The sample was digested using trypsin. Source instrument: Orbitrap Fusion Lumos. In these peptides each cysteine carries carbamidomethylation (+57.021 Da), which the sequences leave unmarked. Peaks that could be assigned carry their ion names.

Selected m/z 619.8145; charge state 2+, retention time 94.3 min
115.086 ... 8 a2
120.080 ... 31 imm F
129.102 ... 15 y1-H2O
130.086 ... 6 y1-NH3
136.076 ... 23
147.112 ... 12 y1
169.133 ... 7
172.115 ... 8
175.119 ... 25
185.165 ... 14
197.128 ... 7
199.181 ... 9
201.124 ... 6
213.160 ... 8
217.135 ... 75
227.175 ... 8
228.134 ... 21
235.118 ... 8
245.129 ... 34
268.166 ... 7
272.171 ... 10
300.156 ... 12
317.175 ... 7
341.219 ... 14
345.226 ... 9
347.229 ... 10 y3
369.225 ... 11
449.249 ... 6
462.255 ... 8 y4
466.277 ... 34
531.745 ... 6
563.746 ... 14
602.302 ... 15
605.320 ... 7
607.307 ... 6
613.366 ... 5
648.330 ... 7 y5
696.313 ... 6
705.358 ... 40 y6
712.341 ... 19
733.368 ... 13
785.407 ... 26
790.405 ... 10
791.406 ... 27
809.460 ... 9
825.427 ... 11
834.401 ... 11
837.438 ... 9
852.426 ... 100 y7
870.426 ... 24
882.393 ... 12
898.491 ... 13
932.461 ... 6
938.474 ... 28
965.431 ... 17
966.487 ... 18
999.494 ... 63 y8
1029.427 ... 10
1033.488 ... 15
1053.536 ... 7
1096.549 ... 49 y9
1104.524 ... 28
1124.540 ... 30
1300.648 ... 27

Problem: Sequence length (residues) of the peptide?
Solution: Residues: 11.

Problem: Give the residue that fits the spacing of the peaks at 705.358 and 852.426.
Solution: Gap 147.068: phenylalanine (F), residue mass 147.068.

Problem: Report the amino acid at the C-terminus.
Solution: K (lysine).

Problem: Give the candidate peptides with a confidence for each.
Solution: AAPFFGWDSLK
Chance of being right: 0.99
Not ruled out: -

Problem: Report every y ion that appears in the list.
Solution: y1, y3, y4, y5, y6, y7, y8 and y9.

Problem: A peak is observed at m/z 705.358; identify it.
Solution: The annotation at m/z 705.358 is y6, which stands for the last 6 residues (GWDSLK), charge 1+.

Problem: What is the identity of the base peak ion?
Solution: Ion y7 is the peak at m/z 852.426: the last 7 residues (FGWDSLK), charge 1+.

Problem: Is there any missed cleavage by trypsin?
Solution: Count: 0.